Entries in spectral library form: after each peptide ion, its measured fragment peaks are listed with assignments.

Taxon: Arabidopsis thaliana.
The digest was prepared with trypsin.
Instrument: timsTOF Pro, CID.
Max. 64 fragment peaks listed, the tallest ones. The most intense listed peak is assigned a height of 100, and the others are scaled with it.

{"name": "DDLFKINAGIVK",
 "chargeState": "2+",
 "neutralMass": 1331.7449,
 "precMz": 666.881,
 "Mz": [231.0731, 258.1449, 276.1713, 276.1792, 316.2124, 344.1494, 344.1661, 410.2407, 414.7230, 416.2841, 418.9987, 440.1927, 443.2350, 463.7248, 467.2692, 468.2764, 484.2987, 487.3354, 490.2343, 491.2247, 495.8249, 499.3103, 499.3352, 502.3293, 530.8016, 548.3325, 548.7604, 556.8222, 586.3668, 587.2597, 597.3724, 601.3630, 601.3864, 601.4028, 608.3265, 609.3734, 658.3807, 676.3305, 696.4404, 714.3924, 714.4533, 714.4891, 732.3999, 744.5121, 745.4532, 791.4752, 813.4278, 826.5497, 842.5580, 843.5299, 861.5432, 869.5274, 898.5953, 942.4470, 974.5288, 975.5038, 989.6321, 1036.6235, 1040.5905, 1069.6001, 1087.6183, 1102.6841, 1102.7172, 1333.7760],
 "intensity": [4, 5, 4, 3, 2, 10, 4, 2, 3, 3, 3, 2, 4, 4, 3, 4, 5, 6, 3, 5, 5, 2, 2, 2, 4, 2, 3, 3, 3, 3, 5, 5, 6, 6, 2, 4, 9, 3, 2, 2, 11, 3, 4, 3, 3, 4, 3, 3, 21, 10, 3, 3, 2, 2, 3, 6, 12, 3, 2, 4, 5, 2, 13, 100],
 "label": ["", "", "", "", "", "b3", "", "", "b7-H2O^2+", "y4", "", "", "", "", "", "", "", "y5", "", "b4", "", "", "", "", "", "", "", "", "", "", "", "y6", "", "", "", "y11^2+", "parent-NH3^2+", "", "", "b6-H2O", "y7", "", "b6", "", "", "", "", "", "y8", "", "", "", "", "", "", "", "y9", "", "", "", "", "y10", "", ""]}
Estimated probability: 0.99

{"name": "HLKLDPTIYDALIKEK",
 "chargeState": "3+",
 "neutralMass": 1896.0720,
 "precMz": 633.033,
 "Mz": [251.1521, 279.1000, 302.1821, 304.1880, 322.1937, 340.2130, 352.7139, 385.2073, 390.2350, 392.1816, 397.2090, 403.7528, 446.2844, 447.2617, 449.2498, 451.2822, 459.7790, 461.2305, 463.2224, 463.2665, 466.3015, 475.3313, 490.2766, 492.3388, 498.8241, 517.3378, 518.3688, 527.3374, 531.7759, 542.8102, 548.3698, 571.8145, 576.3019, 576.3223, 586.3476, 598.8379, 607.3639, 627.3149, 630.4257, 637.8972, 645.8784, 646.3915, 692.4042, 701.4566, 701.4779, 708.4118, 751.4478, 787.4614, 787.4677, 805.4661, 805.4796, 816.4935, 821.5052, 823.9755, 827.4683, 828.4833, 876.5510, 899.4816, 918.5565, 979.5664, 980.7689, 1093.6436, 1097.5513, 1267.6652],
 "intensity": [26, 32, 21, 21, 11, 12, 14, 12, 11, 20, 12, 12, 12, 17, 13, 25, 23, 12, 68, 11, 13, 16, 15, 25, 13, 51, 17, 15, 13, 14, 15, 12, 22, 26, 13, 36, 50, 12, 27, 18, 30, 21, 16, 63, 32, 17, 14, 45, 24, 86, 14, 100, 12, 13, 12, 12, 13, 13, 15, 88, 11, 11, 14, 15],
 "label": ["b2", "", "", "b5^2+", "", "", "b6^2+", "", "", "", "", "", "", "", "", "", "b8^2+", "", "internal IYDA", "", "", "", "y8^2+", "b4", "", "y4", "", "", "", "", "", "", "", "", "", "b10^2+", "b5", "", "y5", "", "y11^2+", "", "", "y6", "", "", "", "b7-H2O", "", "b7", "", "y7", "", "y14^2+", "", "", "", "", "b8", "y8", "", "", "", "b11"]}
Estimated probability: 0.99

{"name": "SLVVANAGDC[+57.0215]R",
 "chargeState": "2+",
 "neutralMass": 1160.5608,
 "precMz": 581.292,
 "Mz": [147.1936, 255.1718, 300.1982, 307.1465, 335.1528, 340.8961, 359.6107, 369.1769, 371.2742, 372.1963, 380.1812, 399.2605, 401.1868, 405.2324, 415.2053, 431.2280, 441.2669, 447.7020, 452.2657, 470.3073, 481.2487, 496.2829, 500.1771, 507.1964, 507.2129, 509.6204, 510.3022, 521.2576, 539.2991, 540.2404, 543.2990, 551.2722, 555.7655, 559.9650, 562.7621, 564.7842, 579.2322, 587.3137, 628.2743, 655.4246, 658.2385, 664.3922, 668.3338, 674.3445, 681.3564, 692.2884, 701.3467, 708.2521, 729.3296, 730.2697, 746.2909, 763.2935, 763.3298, 763.3901, 800.4155, 801.4183, 810.4127, 862.3877, 862.4117, 904.5544, 934.4789, 961.4540, 962.4489, 962.4785],
 "intensity": [17, 19, 29, 14, 55, 9, 24, 12, 8, 17, 20, 8, 9, 19, 25, 18, 27, 28, 13, 14, 8, 22, 9, 37, 19, 11, 8, 24, 13, 18, 9, 7, 23, 34, 23, 11, 13, 11, 15, 8, 12, 13, 7, 8, 21, 93, 15, 21, 11, 8, 13, 7, 97, 10, 11, 15, 21, 100, 92, 14, 15, 19, 30, 20],
 "label": ["", "", "", "", "y2", "", "", "", "", "", "", "b4", "", "", "", "", "", "", "", "", "", "", "", "y4", "", "", "", "", "", "", "", "", "", "", "", "", "", "", "", "", "", "", "", "", "", "y6", "", "", "", "", "y7-NH3", "", "y7", "", "", "", "b9-NH3", "y8", "", "", "", "y9", "", ""]}
Estimated probability: 0.99

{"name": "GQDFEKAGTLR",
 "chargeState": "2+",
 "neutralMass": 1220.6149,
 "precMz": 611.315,
 "Mz": [235.1073, 301.1179, 301.1638, 307.1465, 328.1332, 372.2239, 377.1912, 386.1559, 391.7463, 420.1843, 428.2635, 446.2738, 446.2867, 453.3206, 461.2714, 461.7664, 475.2893, 492.2101, 509.2367, 517.3163, 518.7817, 542.1959, 543.3174, 544.1882, 555.2974, 559.2846, 574.2987, 577.2301, 580.8318, 582.7979, 585.3746, 589.3718, 589.8193, 597.2516, 601.3748, 602.8330, 613.0385, 628.3818, 645.4177, 646.4094, 662.3991, 674.4022, 705.3204, 707.3263, 715.4121, 730.4543, 741.3378, 747.4112, 754.2292, 756.4693, 757.4187, 759.4354, 774.4587, 776.3626, 801.4408, 858.4401, 874.4588, 921.5232, 921.5458, 1036.5466, 1037.5872, 1186.6031, 1203.6135, 1221.6437],
 "intensity": [2, 2, 2, 2, 2, 1, 1, 1, 2, 3, 1, 7, 6, 2, 1, 1, 1, 2, 2, 20, 9, 1, 2, 2, 2, 2, 8, 4, 2, 2, 2, 2, 1, 1, 2, 1, 3, 1, 24, 2, 1, 1, 1, 3, 2, 2, 2, 2, 2, 2, 2, 1, 19, 2, 2, 1, 1, 17, 2, 6, 1, 15, 9, 100],
 "label": ["", "b3", "", "", "", "y3-NH3", "", "", "", "", "y4-H2O", "y4", "", "", "y8^2+", "", "", "", "", "y5", "y9^2+", "", "", "", "", "", "y10-NH3^2+", "b5", "", "y10^2+", "", "", "", "", "", "", "", "y6-NH3", "y6", "", "", "", "b6", "", "", "", "", "", "", "", "y7-NH3", "", "y7", "b7", "", "", "", "y8", "", "y9", "", "", "", ""]}
Estimated probability: 0.99

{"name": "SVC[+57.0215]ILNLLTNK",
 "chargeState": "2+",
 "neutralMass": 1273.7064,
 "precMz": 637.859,
 "Mz": [246.1332, 282.1471, 295.2044, 301.1527, 343.2089, 362.2037, 369.2149, 373.1841, 409.2115, 411.2422, 415.2118, 426.1683, 429.1716, 454.3123, 473.2512, 490.3259, 498.3239, 500.2979, 501.2722, 506.3079, 509.3228, 510.3309, 516.3248, 520.3257, 525.3358, 526.3268, 529.2252, 544.8148, 545.3156, 548.2805, 569.3095, 570.8156, 580.7744, 586.4053, 588.3731, 595.3155, 597.3176, 599.3325, 611.3047, 702.4078, 702.4277, 713.4161, 714.4053, 723.4072, 747.4416, 797.4963, 800.4470, 815.4955, 815.5152, 815.5774, 820.5082, 829.4166, 838.5248, 902.5198, 903.0211, 906.5339, 918.5526, 928.5529, 928.5934, 956.5526, 958.5390, 1025.5507, 1052.5675, 1088.6243],
 "intensity": [20, 11, 19, 13, 14, 12, 16, 7, 16, 16, 9, 14, 22, 28, 9, 7, 12, 17, 6, 11, 17, 24, 11, 19, 7, 16, 6, 17, 30, 16, 7, 18, 8, 20, 12, 13, 10, 25, 19, 16, 37, 7, 11, 13, 52, 17, 16, 56, 100, 11, 8, 16, 19, 12, 21, 10, 14, 10, 17, 13, 17, 8, 12, 31],
 "label": ["", "", "", "", "", "y3", "", "", "", "", "", "", "", "", "", "", "", "", "", "", "", "", "", "", "", "", "", "y9^2+", "", "", "", "", "", "", "y5", "", "", "", "", "y6", "", "", "", "", "", "y7-H2O", "b7", "y7", "", "", "", "", "", "", "", "", "", "", "y8", "", "", "", "", "y9"]}
Estimated probability: 0.99